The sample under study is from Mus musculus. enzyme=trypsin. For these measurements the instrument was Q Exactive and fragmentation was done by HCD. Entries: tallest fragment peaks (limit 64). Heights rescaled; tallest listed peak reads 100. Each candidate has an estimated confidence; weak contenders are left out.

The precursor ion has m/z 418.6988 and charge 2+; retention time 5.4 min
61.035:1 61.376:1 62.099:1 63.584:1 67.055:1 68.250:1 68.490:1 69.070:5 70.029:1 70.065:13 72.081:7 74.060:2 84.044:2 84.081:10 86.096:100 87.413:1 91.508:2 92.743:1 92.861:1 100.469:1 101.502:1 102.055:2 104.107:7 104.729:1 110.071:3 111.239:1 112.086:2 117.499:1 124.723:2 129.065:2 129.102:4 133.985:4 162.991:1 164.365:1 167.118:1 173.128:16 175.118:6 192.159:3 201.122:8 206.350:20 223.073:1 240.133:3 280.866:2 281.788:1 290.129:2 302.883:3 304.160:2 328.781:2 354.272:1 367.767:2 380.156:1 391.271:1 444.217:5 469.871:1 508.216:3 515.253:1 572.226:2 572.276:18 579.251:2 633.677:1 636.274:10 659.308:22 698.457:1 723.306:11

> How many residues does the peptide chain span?
Its length is 8 residues.

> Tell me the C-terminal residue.
Arginine, i.e. R.

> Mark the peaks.
Imm-E-H2O at 84.04; Imm-L/I at 86.10; Imm-E at 102.06; Imm-R-NH3 at 112.09; GA internal at 129.07; a2 at 173.13; y1 at 175.12; b2 at 201.12; b3-H2O at 240.13; y5^2 at 290.13; y2 at 304.16; y4-CH4SO at 444.22; y4 at 508.22; y5-CH4SO at 515.25; y6-CH4SO at 572.28; y5 at 579.25; y6 at 636.27; y7-CH4SO at 659.31; y7 at 723.31

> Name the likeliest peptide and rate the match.
ISGAGM[+15.9949]ER 0.99